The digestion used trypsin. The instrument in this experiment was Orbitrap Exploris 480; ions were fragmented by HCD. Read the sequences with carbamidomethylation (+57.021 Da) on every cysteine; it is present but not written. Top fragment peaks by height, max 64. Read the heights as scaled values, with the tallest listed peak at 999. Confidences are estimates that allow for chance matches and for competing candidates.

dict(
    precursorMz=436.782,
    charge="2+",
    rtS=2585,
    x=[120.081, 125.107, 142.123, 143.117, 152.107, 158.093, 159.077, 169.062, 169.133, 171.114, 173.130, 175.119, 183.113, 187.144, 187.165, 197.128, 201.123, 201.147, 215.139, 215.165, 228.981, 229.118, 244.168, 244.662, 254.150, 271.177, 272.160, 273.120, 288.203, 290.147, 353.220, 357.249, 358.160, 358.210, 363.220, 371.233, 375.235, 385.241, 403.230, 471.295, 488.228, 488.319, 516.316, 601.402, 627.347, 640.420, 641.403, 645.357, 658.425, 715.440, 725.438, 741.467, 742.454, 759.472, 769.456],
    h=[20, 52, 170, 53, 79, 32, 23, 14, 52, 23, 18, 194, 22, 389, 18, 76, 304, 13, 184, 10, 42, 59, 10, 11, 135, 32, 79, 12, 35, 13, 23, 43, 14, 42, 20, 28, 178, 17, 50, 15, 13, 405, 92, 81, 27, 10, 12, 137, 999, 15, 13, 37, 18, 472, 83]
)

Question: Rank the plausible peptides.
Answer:
1) LTGIISIR (very strong)

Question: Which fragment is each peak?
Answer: y6 (658.425), y7 (759.472), y4 (488.319), a2 (187.144), int IS (201.123), y1 (175.119), b2 (215.139), y3 (375.235), b3-H2O (254.150), y5 (601.402), b3 (272.160), b2-H2O (197.128), int GI-CO (143.117), a4 (357.249), y3-NH3 (358.210), y7-H2O (741.467), y2 (288.203), y2-NH3 (271.177), y1-NH3 (158.093), y7-H2O++ (371.233), int GI (171.114), int TG (159.077), int IS-H2O (183.113), int IS-CO (173.130), b4 (385.241), y4-NH3 (471.295), y6-NH3 (641.403), y4++ (244.662), y6-H2O (640.420), a3 (244.168)

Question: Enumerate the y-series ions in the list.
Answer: y1, y2, y3, y4, y5, y6 and y7.

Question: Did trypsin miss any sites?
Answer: No missed cleavages.